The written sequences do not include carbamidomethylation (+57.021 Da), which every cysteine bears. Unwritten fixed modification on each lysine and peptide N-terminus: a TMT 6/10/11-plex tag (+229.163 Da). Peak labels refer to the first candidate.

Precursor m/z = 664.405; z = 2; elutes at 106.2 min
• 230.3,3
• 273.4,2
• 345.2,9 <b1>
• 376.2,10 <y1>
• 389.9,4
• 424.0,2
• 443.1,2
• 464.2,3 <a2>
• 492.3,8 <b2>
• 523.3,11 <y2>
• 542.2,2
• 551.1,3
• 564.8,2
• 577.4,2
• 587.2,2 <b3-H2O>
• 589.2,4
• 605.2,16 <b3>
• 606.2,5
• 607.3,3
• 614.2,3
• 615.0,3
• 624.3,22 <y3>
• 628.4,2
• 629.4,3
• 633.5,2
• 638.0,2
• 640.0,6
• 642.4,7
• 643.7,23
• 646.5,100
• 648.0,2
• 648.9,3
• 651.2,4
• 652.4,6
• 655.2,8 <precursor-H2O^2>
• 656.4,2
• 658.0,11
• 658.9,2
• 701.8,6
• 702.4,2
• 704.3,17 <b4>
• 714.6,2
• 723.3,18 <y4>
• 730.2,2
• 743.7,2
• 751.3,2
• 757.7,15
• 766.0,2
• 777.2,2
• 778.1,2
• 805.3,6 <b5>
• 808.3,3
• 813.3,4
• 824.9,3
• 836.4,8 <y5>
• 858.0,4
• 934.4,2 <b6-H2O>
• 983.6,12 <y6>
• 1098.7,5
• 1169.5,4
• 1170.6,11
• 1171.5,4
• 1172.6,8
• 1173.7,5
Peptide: DFLVTFK
Posterior probability: 0.99
PTMs: only the fixed ones; Intensity explained: 34%; Bonds covered: 6 of 6; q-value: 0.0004; Source protein: Receptor-type tyrosine-protein phosphatase epsilon (Ptpre, P49446); Protein positions: 567-573; Order not shown by the fragments: none

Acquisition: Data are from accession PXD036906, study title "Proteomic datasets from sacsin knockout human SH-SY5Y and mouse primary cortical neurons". Organism(s): Mus musculus. Digestion was done with trypsin. Spectra were acquired by CID fragmentation. Low-resolution MS/MS; allow 0.5 m/z on fragment masses.